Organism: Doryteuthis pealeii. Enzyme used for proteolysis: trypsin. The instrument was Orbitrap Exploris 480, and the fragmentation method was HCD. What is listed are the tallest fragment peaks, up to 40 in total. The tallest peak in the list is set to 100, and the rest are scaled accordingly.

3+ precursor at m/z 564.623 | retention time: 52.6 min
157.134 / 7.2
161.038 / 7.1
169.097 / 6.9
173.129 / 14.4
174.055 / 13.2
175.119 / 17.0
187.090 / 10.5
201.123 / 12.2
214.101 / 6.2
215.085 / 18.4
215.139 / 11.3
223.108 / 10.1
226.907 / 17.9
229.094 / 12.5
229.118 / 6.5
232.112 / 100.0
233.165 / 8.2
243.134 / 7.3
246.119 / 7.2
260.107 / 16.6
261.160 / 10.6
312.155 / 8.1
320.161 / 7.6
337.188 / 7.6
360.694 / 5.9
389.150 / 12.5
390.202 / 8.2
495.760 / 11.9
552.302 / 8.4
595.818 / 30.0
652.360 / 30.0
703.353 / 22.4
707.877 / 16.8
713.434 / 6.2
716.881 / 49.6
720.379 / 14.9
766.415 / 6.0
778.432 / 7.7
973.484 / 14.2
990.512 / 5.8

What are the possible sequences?
1) C[Carbamidomethyl]VELSIGNVPEYRR [99%]

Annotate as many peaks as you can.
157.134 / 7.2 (n/a)
161.038 / 7.1 (n/a)
169.097 / 6.9 (n/a)
173.129 / 14.4 (internal-LS-CO)
174.055 / 13.2 (n/a)
175.119 / 17.0 (y1)
187.090 / 10.5 (n/a)
201.123 / 12.2 (internal-LS)
214.101 / 6.2 (n/a)
215.085 / 18.4 (n/a)
215.139 / 11.3 (internal-EL-CO)
223.108 / 10.1 (n/a)
226.907 / 17.9 (n/a)
229.094 / 12.5 (n/a)
229.118 / 6.5 (internal-VE)
232.112 / 100.0 (a2)
233.165 / 8.2 (n/a)
243.134 / 7.3 (internal-EL)
246.119 / 7.2 (n/a)
260.107 / 16.6 (b2)
261.160 / 10.6 (n/a)
312.155 / 8.1 (n/a)
320.161 / 7.6 (n/a)
337.188 / 7.6 (n/a)
360.694 / 5.9 (y5²⁺)
389.150 / 12.5 (b3)
390.202 / 8.2 (n/a)
495.760 / 11.9 (y8²⁺)
552.302 / 8.4 (y9²⁺)
595.818 / 30.0 (y10²⁺)
652.360 / 30.0 (y11²⁺)
703.353 / 22.4 (y5-NH3)
707.877 / 16.8 (y12-H2O²⁺)
713.434 / 6.2 (n/a)
716.881 / 49.6 (y12²⁺)
720.379 / 14.9 (y5)
766.415 / 6.0 (y13²⁺)
778.432 / 7.7 (n/a)
973.484 / 14.2 (y8-NH3)
990.512 / 5.8 (y8)

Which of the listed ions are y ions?
y1, y5, y8, y9, y10, y11, y12 and y13.

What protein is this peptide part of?
Sodium/potassium-transporting ATPase subunit alpha (A4LAB2), residues 464 to 477.

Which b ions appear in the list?
b2 and b3.